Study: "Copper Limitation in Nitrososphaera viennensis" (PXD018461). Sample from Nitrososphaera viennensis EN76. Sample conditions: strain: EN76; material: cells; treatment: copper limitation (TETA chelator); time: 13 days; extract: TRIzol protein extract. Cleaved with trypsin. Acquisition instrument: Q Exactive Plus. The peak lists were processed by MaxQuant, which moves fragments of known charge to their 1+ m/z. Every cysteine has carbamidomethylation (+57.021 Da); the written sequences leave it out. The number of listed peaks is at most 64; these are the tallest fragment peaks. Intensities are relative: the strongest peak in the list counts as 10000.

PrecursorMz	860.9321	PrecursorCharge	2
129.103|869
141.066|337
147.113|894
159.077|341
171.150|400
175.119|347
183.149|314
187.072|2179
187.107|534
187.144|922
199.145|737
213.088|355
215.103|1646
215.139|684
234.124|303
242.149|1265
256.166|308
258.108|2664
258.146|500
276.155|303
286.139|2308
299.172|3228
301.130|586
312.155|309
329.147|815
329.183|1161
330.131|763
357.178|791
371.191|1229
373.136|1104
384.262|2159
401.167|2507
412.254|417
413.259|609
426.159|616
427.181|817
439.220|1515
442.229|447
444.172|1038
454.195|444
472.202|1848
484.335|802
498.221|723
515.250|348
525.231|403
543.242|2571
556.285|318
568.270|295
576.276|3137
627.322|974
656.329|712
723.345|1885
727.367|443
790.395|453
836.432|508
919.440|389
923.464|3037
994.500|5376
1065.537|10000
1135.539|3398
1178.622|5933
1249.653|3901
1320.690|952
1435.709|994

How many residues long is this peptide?
Peptide length = 16 residues.

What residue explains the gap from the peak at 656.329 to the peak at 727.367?
Between the peaks lies a gap of 71.038, matching alanine (A), for which the residue mass is 71.037.

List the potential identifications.
1. ADVDAALAASIFHYEK - almost certain, 99%

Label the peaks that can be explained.
y1-H2O (129.103), y1 (147.113), a2 (159.077), b2 (187.072), int DV-CO (187.107), int DV (215.103), int AAL (256.166), int DAA (258.108), a3 (258.146), y2 (276.155), b3 (286.139), int HY (301.130), int DVD (330.131), int VDAA (357.178), int DAAL (371.191), b4 (401.167), y3 (439.220), b5-H2O (454.195), b5 (472.202), a6 (515.250), b6-H2O (525.231), b6 (543.242), y4 (576.276), b7 (656.329), y5 (723.345), b8 (727.367), y6 (836.432), y7 (923.464), y8 (994.500), y9 (1065.537), y10 (1178.622), y11 (1249.653), y12 (1320.690), y13 (1435.709)

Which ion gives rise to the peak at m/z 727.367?
The peak at m/z 727.367 belongs to b8, i.e. the first 8 residues (ADVDAALA), charge 1+.